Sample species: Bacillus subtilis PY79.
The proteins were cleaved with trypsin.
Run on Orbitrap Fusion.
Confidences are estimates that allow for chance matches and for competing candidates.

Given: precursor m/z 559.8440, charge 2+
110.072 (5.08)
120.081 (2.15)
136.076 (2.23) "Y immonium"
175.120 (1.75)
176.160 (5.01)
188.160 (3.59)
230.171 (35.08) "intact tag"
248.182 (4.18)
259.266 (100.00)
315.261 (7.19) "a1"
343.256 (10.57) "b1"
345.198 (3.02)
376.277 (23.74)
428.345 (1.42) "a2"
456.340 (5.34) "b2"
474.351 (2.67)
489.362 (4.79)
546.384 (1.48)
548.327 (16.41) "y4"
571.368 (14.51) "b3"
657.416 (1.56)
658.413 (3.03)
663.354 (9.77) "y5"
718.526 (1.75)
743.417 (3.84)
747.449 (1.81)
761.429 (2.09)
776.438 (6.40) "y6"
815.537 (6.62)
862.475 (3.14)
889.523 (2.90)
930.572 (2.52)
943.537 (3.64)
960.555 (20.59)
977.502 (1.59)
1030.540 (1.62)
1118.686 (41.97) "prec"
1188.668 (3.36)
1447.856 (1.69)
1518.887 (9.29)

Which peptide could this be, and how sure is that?
[TMT6plex]-LLN[Deamidated]RLYP, probability 0.95

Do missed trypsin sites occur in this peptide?
1 found, after R4.

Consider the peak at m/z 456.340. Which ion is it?
The ion b2 accounts for m/z 456.340: the first 2 residues (LL), charge 1+.

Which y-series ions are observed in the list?
y4, y5 and y6.